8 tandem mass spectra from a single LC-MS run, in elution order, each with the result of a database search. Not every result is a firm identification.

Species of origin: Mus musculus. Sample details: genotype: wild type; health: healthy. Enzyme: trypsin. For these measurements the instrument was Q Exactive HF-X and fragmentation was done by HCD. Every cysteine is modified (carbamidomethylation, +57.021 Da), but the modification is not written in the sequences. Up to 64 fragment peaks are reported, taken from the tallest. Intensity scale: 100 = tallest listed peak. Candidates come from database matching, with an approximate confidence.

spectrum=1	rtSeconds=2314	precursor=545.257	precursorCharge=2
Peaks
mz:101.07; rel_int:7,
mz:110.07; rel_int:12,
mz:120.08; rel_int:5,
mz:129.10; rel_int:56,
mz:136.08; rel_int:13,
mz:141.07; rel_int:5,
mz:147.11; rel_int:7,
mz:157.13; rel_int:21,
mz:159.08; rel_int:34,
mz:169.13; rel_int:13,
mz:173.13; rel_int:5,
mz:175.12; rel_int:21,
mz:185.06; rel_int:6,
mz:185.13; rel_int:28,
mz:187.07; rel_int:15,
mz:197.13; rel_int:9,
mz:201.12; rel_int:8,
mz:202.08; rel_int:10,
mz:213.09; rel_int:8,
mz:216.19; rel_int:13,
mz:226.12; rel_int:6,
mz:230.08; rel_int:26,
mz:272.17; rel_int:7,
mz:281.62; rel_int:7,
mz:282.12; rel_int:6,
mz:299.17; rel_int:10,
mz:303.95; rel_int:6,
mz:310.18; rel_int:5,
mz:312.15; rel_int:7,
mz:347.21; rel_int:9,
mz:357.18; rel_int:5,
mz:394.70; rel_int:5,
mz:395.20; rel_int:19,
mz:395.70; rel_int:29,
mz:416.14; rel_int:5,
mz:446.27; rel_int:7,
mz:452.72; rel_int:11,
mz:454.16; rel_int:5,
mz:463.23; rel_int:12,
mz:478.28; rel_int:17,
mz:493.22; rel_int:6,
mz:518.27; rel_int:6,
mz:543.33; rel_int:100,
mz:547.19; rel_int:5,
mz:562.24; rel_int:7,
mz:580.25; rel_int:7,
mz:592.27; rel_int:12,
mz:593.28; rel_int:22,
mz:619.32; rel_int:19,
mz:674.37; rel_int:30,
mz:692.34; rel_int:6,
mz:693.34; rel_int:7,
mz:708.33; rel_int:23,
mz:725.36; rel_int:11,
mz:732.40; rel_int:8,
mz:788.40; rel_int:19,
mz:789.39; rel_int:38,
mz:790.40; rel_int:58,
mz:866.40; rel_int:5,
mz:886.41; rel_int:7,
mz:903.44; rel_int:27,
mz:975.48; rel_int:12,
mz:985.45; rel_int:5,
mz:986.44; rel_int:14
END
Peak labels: 543.33 (y5), 789.39 (y7), 159.08 (a2), 674.37 (y6), 903.44 (y8), 175.12 (y1), 395.20 (y7 2+), 187.07 (b2), 347.21 (y3), 272.17 (y5 2+), 886.41 (y8-NH3), 446.27 (y4), 416.14 (b4), 547.19 (b5)
Candidate sequences:
- DANN[Deamidated]MPVTAR 0.85
- DAN[Deamidated]NMPVTAR 0.15
PTMs: deamidation on N4

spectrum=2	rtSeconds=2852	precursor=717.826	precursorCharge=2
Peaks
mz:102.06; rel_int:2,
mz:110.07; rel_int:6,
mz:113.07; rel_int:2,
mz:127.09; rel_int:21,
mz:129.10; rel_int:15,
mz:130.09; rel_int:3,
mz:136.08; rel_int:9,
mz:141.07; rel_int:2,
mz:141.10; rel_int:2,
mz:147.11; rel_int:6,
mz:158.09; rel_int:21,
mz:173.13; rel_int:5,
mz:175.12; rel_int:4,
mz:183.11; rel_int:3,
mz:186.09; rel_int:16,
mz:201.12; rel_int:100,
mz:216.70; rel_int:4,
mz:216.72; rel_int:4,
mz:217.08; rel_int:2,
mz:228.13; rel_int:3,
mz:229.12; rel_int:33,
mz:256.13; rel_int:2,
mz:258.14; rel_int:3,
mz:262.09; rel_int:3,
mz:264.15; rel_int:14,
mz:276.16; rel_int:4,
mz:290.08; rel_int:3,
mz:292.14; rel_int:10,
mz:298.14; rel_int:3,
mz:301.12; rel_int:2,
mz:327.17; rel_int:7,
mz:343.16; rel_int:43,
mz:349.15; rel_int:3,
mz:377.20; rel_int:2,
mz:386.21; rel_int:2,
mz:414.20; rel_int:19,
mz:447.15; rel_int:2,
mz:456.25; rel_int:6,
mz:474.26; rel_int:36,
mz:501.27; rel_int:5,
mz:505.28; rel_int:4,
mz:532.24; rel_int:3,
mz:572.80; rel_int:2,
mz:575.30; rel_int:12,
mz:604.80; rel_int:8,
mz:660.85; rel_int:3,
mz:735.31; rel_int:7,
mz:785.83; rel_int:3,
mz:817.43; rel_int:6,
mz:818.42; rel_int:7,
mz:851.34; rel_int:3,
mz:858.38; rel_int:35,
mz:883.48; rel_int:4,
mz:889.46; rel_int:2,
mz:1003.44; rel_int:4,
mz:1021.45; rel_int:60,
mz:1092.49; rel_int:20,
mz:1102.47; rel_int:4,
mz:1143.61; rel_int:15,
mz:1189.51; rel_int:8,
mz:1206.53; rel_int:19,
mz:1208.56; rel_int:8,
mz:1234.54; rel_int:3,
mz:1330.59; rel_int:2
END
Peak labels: 201.12 (a2), 1021.45 (y9), 343.16 (b3), 474.26 (y4), 858.38 (y8), 229.12 (b2), 158.09 (internal-NA-CO), 1092.49 (y10), 1206.53 (y11), 414.20 (b4), 186.09 (internal-NA), 129.10 (y1-H2O), 575.30 (y5), 136.08 (Y immonium), 1189.51 (y11-NH3), 147.11 (y1), 456.25 (y4-H2O), 276.16 (y2), 1003.44 (y9-H2O), 228.13 (internal-IN), 130.09 (y1-NH3), 349.15 (internal-NAY), 258.14 (y2-H2O), 377.20 (y3), 386.21 (a4), 102.06 (E immonium)
Candidate sequences:
- DINAYN[Ammonia-loss]GETPTEK 0.70

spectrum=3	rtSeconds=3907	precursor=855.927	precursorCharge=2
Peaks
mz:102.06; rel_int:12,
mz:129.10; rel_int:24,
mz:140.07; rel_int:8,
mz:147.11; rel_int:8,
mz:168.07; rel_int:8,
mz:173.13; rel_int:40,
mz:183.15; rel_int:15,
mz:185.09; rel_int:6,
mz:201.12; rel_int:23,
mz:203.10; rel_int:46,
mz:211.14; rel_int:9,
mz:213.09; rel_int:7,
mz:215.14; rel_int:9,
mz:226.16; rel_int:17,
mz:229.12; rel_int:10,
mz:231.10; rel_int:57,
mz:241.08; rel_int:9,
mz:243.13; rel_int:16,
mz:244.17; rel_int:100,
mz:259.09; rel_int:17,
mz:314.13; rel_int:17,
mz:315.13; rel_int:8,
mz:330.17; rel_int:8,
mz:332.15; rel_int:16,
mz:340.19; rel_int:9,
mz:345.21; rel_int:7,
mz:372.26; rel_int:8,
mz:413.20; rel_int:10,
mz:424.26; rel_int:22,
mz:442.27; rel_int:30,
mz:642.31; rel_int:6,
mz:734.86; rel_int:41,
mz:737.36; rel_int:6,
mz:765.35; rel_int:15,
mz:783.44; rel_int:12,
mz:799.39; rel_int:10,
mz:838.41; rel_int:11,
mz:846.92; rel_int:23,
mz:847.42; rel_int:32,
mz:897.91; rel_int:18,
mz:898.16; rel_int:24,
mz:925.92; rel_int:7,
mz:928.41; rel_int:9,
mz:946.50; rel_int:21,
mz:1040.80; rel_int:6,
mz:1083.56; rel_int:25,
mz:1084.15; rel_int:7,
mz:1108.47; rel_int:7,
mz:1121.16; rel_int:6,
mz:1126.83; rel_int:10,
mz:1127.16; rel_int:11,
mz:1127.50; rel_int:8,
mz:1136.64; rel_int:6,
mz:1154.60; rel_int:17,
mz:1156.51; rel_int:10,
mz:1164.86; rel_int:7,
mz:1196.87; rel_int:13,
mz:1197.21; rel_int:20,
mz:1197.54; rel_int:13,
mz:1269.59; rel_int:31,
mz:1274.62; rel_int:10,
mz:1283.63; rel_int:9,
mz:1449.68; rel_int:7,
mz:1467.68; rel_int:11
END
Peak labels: 244.17 (y2), 734.86 (y13 2+), 847.42 (parent-NH3 2+), 1269.59 (b11), 442.27 (y4), 1083.56 (y9), 129.10 (y1-H2O), 846.92 (parent-H2O 2+), 424.26 (y4-H2O), 946.50 (y8), 226.16 (y2-H2O), 1154.60 (y10), 243.13 (b2), 183.15 (internal-LP-CO), 765.35 (b7), 102.06 (E immonium), 783.44 (y7), 1467.68 (b13), 1156.51 (b10), 799.39 (y14 2+), 215.14 (a2), 1283.63 (y11), 211.14 (internal-LP), 928.41 (b8), 147.11 (y1), 315.13 (internal-EGQ), 1449.68 (b13-H2O), 345.21 (y3), 737.36 (a7)
Candidate sequences:
- LEGQEAHYNNLPTPK 0.99
PTMs: none

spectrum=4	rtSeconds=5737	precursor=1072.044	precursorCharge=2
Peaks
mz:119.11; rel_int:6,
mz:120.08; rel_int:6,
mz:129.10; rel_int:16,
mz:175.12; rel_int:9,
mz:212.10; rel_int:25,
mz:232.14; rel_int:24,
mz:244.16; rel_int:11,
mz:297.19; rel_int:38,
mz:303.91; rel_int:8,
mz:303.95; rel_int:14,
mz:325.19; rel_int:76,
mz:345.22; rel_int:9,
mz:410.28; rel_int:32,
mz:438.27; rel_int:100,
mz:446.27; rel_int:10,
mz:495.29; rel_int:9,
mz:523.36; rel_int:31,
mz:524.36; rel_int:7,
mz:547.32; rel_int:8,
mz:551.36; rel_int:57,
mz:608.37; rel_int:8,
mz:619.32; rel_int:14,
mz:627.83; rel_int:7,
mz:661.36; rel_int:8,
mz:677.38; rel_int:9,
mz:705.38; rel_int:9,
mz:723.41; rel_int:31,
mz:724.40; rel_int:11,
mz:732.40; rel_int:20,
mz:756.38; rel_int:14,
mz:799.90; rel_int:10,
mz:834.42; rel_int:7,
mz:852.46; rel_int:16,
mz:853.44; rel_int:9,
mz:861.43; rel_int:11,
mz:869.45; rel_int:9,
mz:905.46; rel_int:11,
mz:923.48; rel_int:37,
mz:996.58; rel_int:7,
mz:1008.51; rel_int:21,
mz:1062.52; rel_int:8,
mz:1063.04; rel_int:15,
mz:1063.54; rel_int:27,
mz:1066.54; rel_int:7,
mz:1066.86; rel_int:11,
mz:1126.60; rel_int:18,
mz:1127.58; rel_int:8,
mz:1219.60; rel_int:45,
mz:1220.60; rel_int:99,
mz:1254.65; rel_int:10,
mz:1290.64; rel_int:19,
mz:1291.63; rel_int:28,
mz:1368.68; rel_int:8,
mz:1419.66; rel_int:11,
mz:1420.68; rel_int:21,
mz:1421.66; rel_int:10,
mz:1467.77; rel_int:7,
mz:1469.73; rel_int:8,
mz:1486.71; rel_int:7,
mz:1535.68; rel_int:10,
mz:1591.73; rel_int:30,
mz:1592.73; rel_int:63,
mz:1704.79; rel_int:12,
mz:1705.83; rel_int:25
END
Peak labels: 438.27 (b5), 1220.60 (y11), 325.19 (b4), 1592.73 (y15), 551.36 (b6), 297.19 (a4), 923.48 (b10), 410.28 (a5), 723.41 (b8), 523.36 (a6), 1291.63 (y12), 1063.54 (parent-NH3 2+), 212.10 (b3), 1705.83 (y16), 232.14 (y2), 1420.68 (y13), 1008.51 (y9), 732.40 (y7), 852.46 (b9), 1063.04 (parent-H2O 2+), 905.46 (b10-H2O), 861.43 (y8), 446.27 (y4), 1535.68 (y14), 175.12 (y1), 705.38 (b8-H2O), 345.22 (y3), 661.36 (y6), 547.32 (y5), 608.37 (b7), 834.42 (b9-H2O), 120.08 (F immonium)
Candidate sequences:
- PGGLLLGDEAPN[Deamidated]FEANTTIGR 0.75
- PGGLLLGDEAPNFEANTTIGR selected as M+1 0.20

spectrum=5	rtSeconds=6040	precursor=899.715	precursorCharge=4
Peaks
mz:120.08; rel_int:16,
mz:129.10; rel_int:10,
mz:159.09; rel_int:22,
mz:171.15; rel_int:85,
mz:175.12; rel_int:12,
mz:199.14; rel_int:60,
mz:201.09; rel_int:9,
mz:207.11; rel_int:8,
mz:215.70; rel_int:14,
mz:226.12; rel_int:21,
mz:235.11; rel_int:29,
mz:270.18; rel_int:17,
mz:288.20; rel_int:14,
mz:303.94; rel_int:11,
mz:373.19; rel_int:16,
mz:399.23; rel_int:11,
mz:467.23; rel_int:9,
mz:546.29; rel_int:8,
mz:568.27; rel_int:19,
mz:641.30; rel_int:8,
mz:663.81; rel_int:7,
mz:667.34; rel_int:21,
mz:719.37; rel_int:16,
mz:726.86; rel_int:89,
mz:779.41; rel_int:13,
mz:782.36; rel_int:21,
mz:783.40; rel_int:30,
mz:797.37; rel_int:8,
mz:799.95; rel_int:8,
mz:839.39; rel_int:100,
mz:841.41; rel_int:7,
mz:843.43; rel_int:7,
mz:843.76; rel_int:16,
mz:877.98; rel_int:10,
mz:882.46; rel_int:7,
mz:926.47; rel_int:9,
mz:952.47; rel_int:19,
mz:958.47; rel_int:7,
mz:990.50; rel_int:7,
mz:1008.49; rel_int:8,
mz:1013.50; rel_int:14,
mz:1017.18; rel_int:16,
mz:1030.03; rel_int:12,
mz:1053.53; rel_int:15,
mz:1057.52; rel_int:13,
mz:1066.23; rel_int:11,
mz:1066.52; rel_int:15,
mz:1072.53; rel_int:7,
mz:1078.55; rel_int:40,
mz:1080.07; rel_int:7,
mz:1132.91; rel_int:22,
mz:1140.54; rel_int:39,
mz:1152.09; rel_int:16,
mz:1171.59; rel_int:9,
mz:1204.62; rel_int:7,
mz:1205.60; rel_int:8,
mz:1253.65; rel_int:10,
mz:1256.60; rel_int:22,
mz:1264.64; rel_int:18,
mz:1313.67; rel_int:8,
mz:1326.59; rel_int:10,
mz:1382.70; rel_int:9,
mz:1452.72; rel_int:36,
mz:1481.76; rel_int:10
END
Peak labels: 839.39 (y7), 171.15 (a2), 199.14 (b2), 1140.54 (y10), 1132.91 (y30 3+), 782.36 (y6), 667.34 (y5), 952.47 (y8), 568.27 (y4), 270.18 (b3), 1017.18 (y27 3+), 120.08 (F immonium), 1053.53 (y9), 1057.52 (b9), 175.12 (y1), 1253.65 (y11), 1481.76 (y13), 1382.70 (y12), 201.09 (internal-AE), 467.23 (y3), 1171.59 (b21 2+), 1205.60 (y22 2+), 546.29 (b5), 1313.67 (b24-NH3 2+)
Candidate sequences:
- VVAEFPNYHQTSEVVGDKLVEISTIGDVTYER selected as M+1 0.90
PTMs: none

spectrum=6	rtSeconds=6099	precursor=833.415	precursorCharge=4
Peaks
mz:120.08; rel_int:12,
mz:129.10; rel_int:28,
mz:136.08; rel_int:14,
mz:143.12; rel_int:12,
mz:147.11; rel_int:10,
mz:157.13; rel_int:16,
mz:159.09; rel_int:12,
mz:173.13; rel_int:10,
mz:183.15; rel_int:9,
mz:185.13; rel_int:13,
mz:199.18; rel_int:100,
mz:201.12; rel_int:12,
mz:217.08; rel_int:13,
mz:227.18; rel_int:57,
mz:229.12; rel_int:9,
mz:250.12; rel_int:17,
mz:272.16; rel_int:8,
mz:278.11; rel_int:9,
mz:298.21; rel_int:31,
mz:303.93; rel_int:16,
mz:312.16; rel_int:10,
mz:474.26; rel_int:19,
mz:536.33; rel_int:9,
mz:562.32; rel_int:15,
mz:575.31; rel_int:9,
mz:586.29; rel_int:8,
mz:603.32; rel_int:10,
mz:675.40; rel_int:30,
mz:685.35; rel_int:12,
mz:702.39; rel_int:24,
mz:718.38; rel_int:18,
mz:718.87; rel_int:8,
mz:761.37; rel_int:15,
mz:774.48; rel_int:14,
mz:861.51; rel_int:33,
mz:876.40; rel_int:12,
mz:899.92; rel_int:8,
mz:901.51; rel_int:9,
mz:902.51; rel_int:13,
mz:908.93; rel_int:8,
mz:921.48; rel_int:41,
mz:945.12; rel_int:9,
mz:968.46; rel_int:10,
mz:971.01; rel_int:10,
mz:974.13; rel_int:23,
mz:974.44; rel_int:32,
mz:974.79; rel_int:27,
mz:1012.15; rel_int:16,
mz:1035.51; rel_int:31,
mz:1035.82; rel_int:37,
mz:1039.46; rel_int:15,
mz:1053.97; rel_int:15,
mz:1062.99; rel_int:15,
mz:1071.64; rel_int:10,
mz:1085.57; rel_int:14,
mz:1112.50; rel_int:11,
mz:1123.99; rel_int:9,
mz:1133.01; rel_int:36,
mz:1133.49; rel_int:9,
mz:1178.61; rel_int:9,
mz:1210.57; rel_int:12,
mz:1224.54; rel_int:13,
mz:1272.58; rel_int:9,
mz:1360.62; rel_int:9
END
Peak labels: 199.18 (a2), 227.18 (b2), 1035.51 (y28 3+), 298.21 (b3), 129.10 (y1-H2O), 974.13 (y26 3+), 474.26 (y4), 761.37 (y7), 1039.46 (y9), 136.08 (Y immonium), 1224.54 (y11), 876.40 (y8), 159.09 (W immonium), 147.11 (y1), 945.12 (y25 3+), 575.31 (y5), 1360.62 (y24 2+), 229.12 (y4-NH3 2+), 272.16 (internal-ALS)
Candidate sequences:
- LIALSIDSVEDHLAWSKDINAYN[Deamidated]GETPTEK 0.90
PTMs: deamidation on N23

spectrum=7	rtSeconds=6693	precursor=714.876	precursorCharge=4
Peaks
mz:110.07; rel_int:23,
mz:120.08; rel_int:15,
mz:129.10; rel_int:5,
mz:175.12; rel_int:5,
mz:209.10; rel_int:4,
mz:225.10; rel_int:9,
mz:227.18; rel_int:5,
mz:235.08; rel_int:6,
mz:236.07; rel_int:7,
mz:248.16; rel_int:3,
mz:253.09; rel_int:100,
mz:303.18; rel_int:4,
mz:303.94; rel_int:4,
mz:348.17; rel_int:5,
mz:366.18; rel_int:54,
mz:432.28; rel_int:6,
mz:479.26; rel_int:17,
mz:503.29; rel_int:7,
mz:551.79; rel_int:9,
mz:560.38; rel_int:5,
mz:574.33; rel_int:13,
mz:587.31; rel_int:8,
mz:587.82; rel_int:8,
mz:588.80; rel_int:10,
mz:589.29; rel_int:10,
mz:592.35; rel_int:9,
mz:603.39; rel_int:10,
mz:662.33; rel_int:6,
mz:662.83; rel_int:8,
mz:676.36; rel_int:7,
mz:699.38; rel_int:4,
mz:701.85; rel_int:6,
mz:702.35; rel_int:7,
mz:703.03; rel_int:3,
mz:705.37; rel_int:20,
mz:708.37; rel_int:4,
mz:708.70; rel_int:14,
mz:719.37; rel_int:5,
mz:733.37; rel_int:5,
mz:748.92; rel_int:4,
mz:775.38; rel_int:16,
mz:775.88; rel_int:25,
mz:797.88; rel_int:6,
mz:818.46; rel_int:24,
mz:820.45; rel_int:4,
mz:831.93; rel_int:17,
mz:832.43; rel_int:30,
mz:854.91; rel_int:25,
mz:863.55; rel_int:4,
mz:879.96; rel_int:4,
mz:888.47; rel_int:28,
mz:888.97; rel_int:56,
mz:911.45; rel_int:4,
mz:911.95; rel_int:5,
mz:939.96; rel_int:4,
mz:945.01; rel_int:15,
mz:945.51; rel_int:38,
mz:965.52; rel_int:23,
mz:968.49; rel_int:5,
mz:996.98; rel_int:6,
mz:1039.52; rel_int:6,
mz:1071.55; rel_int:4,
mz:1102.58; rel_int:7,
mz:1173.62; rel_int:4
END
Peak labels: 253.09 (b2), 366.18 (b3), 775.88 (b13-NH3 2+), 854.91 (b15-NH3 2+), 110.07 (H immonium), 479.26 (b4), 775.38 (b13-H2O 2+), 120.08 (F immonium), 708.70 (b19 3+ isotope), 574.33 (b5-H2O), 589.29 (b10 2+ isotope), 588.80 (b10 2+), 225.10 (a2), 592.35 (b5), 662.83 (b11 2+ isotope), 235.08 (b2-H2O), 662.33 (b11 2+), 1039.52 (b9), 348.17 (b3-H2O), 968.49 (b8), 911.95 (b16-NH3 2+ isotope), 227.18 (internal-IL), 175.12 (y1), 708.37 (b19 3+), 939.96 (b17-NH3 2+), 209.10 (internal-AH), 911.45 (b16-NH3 2+)
Candidate sequences:
- DHILLFNDAHFLMASLGARDLQTTR selected as M+1 0.90
PTMs: none

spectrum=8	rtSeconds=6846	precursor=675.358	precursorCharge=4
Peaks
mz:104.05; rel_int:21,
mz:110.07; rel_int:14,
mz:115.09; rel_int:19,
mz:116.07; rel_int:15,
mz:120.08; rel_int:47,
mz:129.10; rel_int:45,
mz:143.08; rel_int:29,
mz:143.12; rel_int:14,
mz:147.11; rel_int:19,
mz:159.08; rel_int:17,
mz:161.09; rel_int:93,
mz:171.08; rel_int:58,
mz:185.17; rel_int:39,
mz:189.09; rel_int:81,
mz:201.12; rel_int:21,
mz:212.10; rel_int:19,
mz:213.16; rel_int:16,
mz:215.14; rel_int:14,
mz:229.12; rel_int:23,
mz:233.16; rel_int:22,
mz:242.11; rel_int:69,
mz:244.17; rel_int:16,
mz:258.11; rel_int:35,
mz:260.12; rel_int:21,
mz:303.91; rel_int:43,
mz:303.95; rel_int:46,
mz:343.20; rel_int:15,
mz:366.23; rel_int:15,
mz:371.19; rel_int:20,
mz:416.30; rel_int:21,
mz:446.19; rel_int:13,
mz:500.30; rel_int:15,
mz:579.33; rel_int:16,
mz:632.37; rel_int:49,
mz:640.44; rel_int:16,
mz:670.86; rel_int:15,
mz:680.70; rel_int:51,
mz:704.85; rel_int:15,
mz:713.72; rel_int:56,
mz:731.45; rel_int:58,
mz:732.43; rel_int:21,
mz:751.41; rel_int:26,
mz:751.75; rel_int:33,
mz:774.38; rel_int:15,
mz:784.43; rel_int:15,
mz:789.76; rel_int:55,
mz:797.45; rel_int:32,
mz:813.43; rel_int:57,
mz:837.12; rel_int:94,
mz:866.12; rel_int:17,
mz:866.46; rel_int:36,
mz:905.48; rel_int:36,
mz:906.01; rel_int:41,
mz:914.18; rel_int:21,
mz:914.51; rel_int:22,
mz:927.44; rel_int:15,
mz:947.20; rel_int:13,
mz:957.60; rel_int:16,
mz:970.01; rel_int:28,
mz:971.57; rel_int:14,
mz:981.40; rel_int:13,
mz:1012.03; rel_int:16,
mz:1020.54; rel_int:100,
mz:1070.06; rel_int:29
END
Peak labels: 1020.54 (y17 2+), 837.12 (y22 3+), 161.09 (a2), 189.09 (b2), 242.11 (b3-H2O), 731.45 (y6), 171.08 (b2-H2O), 813.43 (y21 3+), 713.72 (y18 3+), 789.76 (y20 3+), 680.70 (y17 3+), 632.37 (y5), 129.10 (y1-H2O), 185.17 (internal-LV-CO), 905.48 (y15 2+), 258.11 (internal-AAD), 797.45 (y13 2+), 143.08 (internal-AA), 1070.06 (y18 2+), 970.01 (y16 2+), 751.41 (y19 3+), 229.12 (internal-DL), 201.12 (internal-VT), 416.30 (y3), 260.12 (b3), 371.19 (internal-AADL), 115.09 (internal-AA-CO), 147.11 (y1), 866.12 (y23 3+), 159.08 (internal-SA), 957.60 (y8), 1012.03 (y17-NH3 2+), 213.16 (internal-LV), 927.44 (b17 2+), 366.23 (y6 2+), 670.86 (parent-NH3 4+), 110.07 (H immonium), 446.19 (b5)
Candidate sequences:
- TSAADLVTETDHRVEDLIVSELRK selected as M+1 0.99
PTMs: none